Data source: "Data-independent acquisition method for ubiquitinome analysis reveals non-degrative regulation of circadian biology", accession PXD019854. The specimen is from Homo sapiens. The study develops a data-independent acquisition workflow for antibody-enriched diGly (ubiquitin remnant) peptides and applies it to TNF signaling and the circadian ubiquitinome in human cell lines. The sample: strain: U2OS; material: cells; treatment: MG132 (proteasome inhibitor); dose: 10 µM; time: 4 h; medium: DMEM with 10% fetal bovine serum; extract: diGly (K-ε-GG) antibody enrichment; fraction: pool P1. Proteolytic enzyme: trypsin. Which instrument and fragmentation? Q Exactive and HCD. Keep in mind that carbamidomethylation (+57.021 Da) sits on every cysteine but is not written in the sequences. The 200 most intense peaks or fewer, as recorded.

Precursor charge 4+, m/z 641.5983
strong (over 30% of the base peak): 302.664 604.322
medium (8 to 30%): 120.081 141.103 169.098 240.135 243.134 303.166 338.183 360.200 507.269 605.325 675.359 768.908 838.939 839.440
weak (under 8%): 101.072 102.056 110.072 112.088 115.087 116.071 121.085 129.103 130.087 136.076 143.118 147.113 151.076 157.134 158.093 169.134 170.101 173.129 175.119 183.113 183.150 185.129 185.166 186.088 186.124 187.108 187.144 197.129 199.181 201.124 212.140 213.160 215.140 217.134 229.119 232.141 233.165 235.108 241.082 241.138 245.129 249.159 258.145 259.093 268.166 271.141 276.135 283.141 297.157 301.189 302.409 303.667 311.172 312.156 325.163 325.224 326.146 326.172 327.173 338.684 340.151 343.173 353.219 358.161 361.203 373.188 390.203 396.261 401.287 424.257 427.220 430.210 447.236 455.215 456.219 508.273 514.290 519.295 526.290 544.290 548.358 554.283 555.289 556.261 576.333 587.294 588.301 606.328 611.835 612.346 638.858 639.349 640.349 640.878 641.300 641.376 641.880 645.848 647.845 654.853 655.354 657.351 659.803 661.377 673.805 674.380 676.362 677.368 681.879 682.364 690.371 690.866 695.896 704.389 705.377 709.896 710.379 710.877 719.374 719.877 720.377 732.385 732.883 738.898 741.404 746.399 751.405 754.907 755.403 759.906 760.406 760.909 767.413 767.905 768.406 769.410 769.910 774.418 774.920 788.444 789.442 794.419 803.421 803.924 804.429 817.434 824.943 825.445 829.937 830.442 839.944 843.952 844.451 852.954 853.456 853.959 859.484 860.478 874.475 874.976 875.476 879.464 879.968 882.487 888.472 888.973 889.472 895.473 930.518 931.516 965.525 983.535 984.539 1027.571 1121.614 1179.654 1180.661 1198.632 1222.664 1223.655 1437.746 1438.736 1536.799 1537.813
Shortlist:
1) LEFLHK[GG]TPVEEVPAAIAPFQGR (very strong)
PTMs: a diglycine remnant of ubiquitin on K6
Chemical formula: C118H183N31O33
Calculated mass: 2562.3595 Da
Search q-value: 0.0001
Residues whose order the peaks leave open: L1-E2, L4-K6, P8-V9
Annotated peaks:
101.072,Imm-Q
102.056,Imm-E
110.072,Imm-H
112.088,Imm-R-NH3
120.081,Imm-F
121.085,Imm-F iso1
141.103,int(PA-CO)
157.134,int(AI-CO)
158.093,y1-NH3
169.098,int(PA)
169.134,int(PV-CO)
170.101,int(PA) iso1
175.119,y1
185.129,int(AI)
186.088,int(QG)
197.129,int(PV)
201.124,int(VE-CO)
215.140,a2
217.134,int(PF-CO)
229.119,int(VE)
232.141,y2
240.135,int(PAA)
241.082,int(EE-H2O)
241.138,int(PAA) iso1
243.134,b2
245.129,int(PF)
259.093,int(EE)
268.166,int(VPA)
276.135,int(FQ)
302.664,y5 2+
303.166,y5 2+ iso1
303.667,y5 2+ iso2
326.172,int(PVE)
327.173,int(PVE) iso1
338.183,y6 2+
338.684,y6 2+ iso1
340.151,int(VEE-H2O)
343.173,y3-NH3
353.219,int(PAAI)
358.161,int(VEE)
360.200,y3
361.203,y3 iso1
373.188,int(PFQ)
390.203,b3
424.257,int(PAAIA)
427.220,int(TPVE)
430.210,int(PFQG)
455.215,int(PVEE)
456.219,int(PVEE) iso1
507.269,y4
508.273,y4 iso1
514.290,y10 2+
554.283,int(PVEEV)
555.289,int(PVEEV) iso1
587.294,y5-NH3
588.301,y5-NH3 iso1
604.322,y5
605.325,y5 iso1
606.328,y5 iso2
645.848,b10-H2O 2+
654.853,b10 2+
655.354,b10 2+ iso1
675.359,y6
676.362,y6 iso1
677.368,y6 iso2
719.374,b11 2+
719.877,b11 2+ iso1
720.377,b11 2+ iso2
759.906,b12-H2O 2+
760.406,b12-H2O 2+ iso1
760.909,b12-H2O 2+ iso2
768.908,b12 2+
769.410,b12 2+ iso1
769.910,b12 2+ iso2
774.418,y20 3+
788.444,y7
789.442,y7 iso1
817.434,b13 2+
843.952,b14-H2O 2+
844.451,b14-H2O 2+ iso1
852.954,b14 2+
853.456,b14 2+ iso1
853.959,b14 2+ iso2
859.484,y8
879.464,b15-H2O 2+
879.968,b15-H2O 2+ iso1
882.487,b6
888.472,b15 2+
888.973,b15 2+ iso1
889.472,b15 2+ iso2
930.518,y9
931.516,y9 iso1
965.525,b7-H2O
983.535,b7
984.539,b7 iso1
1027.571,y10
1179.654,b9
1180.661,b9 iso1
1437.746,b11
1536.799,b12
1537.813,b12 iso1